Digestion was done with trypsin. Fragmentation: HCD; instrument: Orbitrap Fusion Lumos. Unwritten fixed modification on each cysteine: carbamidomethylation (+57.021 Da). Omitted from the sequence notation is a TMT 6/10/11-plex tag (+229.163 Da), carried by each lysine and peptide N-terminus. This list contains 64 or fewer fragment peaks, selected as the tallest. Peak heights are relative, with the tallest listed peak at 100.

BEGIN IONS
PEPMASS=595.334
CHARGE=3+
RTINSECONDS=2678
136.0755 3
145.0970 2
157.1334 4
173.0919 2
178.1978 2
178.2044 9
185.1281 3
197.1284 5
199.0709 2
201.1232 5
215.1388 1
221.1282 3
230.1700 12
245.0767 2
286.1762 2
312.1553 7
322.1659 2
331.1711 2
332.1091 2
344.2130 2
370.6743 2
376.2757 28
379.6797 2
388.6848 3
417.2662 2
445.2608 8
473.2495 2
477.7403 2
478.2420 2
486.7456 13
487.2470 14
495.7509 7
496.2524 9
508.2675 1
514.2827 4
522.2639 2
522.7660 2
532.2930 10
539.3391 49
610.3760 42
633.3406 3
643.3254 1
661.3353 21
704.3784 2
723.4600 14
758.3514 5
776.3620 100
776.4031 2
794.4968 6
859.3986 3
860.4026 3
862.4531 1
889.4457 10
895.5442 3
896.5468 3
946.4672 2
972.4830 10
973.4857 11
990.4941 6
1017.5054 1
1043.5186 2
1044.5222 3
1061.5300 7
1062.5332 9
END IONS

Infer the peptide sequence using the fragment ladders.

Given a precursor m/z of 595.334 and a charge of 3+, the neutral mass equals 1782.980 Da.

Series: y; read from: C-terminus; start: water plus a proton (19.018):
y1 376.2757: +357.2579 = K(+229.16)
y2 539.3391: +163.0634 = Y
y3 610.3760: +71.0369 = A
y4 723.4600: +113.0840 = L/I
y5 794.4968: +71.0368 = A
y6 895.5442: +101.0474 = T
Step from the last y ion to MH+: 888.44 = an unassigned stretch

Take a proton (1.007) as the start and read the b series from the N-terminus:
b 344.2130: +343.2057 = tentatively N, or G + G, after taking off the terminal +229.16
b 445.2608: +101.0478 = T
b 532.2930: +87.0322 = S
b 661.3353: +129.0423 = E
b 776.3620: +115.0267 = D
b 889.4457: +113.0837 = L/I
b 990.4941: +101.0484 = T
b 1061.5300: +71.0359 = A

Putting the steps together: {343.2057}TSEDLTALAYK. This is not a full sequence. Leu and Ile weigh the same, so both are written L.

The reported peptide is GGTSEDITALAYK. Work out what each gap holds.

343.2057 Da is (tmt)-GG, whose residues add up to 343.206.
Its calculated mass is 1782.977 Da, and the precursor gives 1782.980.

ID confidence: confident, 99%
Annotation: 376.2757 (y1), 539.3391 (y2), 610.3760 (y3), 723.4600 (y4), 794.4968 (y5), 895.5442 (y6), 344.2130 (b2), 445.2608 (b3), 532.2930 (b4), 661.3353 (b5), 776.3620 (b6), 889.4457 (b7), 990.4941 (b8), 1061.5300 (b9), 514.2827 (b4-H2O), 643.3254 (b5-H2O), 758.3514 (b6-H2O), 972.4830 (b8-H2O), 1043.5186 (b9-H2O), 417.2662 (a3), 633.3406 (a5), 145.0970 (internal-TA-CO), 157.1334 (internal-AL-CO), 173.0919 (internal-TA), 185.1281 (internal-AL), 197.1284 (internal-IT-H2O), 215.1388 (internal-IT), 245.0767 (internal-ED), 286.1762 (internal-ITA), 332.1091 (internal-SED), 136.0755 (imm(Y)), 230.1700 (whole tag), 896.5468 (y6 M+1), 973.4857 (b8-H2O M+1)